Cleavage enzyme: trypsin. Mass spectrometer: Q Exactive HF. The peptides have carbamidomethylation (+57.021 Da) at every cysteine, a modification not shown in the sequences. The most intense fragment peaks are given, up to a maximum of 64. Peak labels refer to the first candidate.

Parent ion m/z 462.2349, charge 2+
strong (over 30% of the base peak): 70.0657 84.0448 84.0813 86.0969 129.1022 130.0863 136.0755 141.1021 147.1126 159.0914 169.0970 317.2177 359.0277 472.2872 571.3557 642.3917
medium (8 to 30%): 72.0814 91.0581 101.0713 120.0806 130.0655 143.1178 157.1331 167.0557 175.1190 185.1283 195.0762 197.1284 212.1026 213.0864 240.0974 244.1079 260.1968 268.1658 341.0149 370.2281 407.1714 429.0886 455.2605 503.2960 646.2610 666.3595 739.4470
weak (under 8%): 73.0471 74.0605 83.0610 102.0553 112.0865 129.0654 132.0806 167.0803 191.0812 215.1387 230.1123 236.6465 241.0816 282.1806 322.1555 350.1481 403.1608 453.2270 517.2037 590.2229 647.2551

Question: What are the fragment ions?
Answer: 147.1126 y1 +K, 260.1968 y2 +L, 317.2177 y3 +G, 503.2960 y4 +W, 666.3595 y5 +Y, 129.1022 y1-H2O, 130.0863 y1-NH3, 240.0974 b2-H2O, 241.0816 b2-NH3, 403.1608 b3-H2O, 590.2229 b4-NH3, 646.2610 b5-H2O, 101.0713 a1, 230.1123 a2, 453.2270 precursor-H2O 2+, 407.1714 int. YWG, 84.0448 immonium E-H2O, 84.0813 immonium K-NH3, 86.0969 immonium L/I, 102.0553 immonium E, 136.0755 immonium Y, 159.0914 immonium W

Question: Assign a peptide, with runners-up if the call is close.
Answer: QEYWGLK - confident

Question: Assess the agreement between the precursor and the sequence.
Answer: The m/z should be 462.2347 in theory, so the error is +0.4 ppm.

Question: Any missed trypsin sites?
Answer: Zero missed sites.